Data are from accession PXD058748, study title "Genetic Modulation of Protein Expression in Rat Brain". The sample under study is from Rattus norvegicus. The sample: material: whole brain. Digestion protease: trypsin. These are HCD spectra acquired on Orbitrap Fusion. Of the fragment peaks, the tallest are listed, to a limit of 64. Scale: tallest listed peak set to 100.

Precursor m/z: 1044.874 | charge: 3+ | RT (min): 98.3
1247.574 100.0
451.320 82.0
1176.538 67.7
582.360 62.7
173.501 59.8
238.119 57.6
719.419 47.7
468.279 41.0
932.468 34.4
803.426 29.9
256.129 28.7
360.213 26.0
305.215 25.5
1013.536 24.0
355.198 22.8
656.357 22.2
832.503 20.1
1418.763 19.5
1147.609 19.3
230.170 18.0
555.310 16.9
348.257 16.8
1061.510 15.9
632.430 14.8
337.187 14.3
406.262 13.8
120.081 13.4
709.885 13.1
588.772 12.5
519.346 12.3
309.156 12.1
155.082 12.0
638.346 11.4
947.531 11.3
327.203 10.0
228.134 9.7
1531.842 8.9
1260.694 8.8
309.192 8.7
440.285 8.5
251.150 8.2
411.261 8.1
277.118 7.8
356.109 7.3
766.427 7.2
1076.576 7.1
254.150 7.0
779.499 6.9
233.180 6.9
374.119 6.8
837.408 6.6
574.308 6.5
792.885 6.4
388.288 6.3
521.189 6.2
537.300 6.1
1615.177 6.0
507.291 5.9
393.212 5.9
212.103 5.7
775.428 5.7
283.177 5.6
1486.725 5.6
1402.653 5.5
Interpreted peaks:
mz,ion
120.081,immonium F
155.082,int. PG
238.119,int. PGT-H2O
251.150,int. LH
256.129,int. PGT
277.118,int. FE
305.215,cleaved tag
355.198,int. PGTV
356.109,int. EED-H2O
360.213,y3++
374.119,int. EED
440.285,a1
451.320,y1
468.279,b1
521.189,int. FEED
537.300,b2-H2O
555.310,b2
574.308,y7++
582.360,y2
638.346,b3-H2O
656.357,b3
709.885,y10++
719.419,y3
766.427,y11++
775.428,a4
803.426,b4
832.503,y4
932.468,b5
947.531,y5
1061.510,b6
1076.576,y6
1147.609,y7
1176.538,b7
1247.574,b8
1260.694,y8
1418.763,y10
1531.842,y11
Proposed sequence: [+304.2071]-YSTFEEDAPGTVIGTLAEDLHMK[+304.2071]
Reliability: 0.99
Modifications: a TMTpro tag on the N-terminus and a TMTpro tag on K23 | Chemical formula: C127[13C]14H220N28[15N]4O45S | Share of listed intensity explained: 74% | Backbone bonds with an ion: 18 of 22 | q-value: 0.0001 | Species: Rattus norvegicus | Order not fixed by the main ion series: P9-V12, G14-T15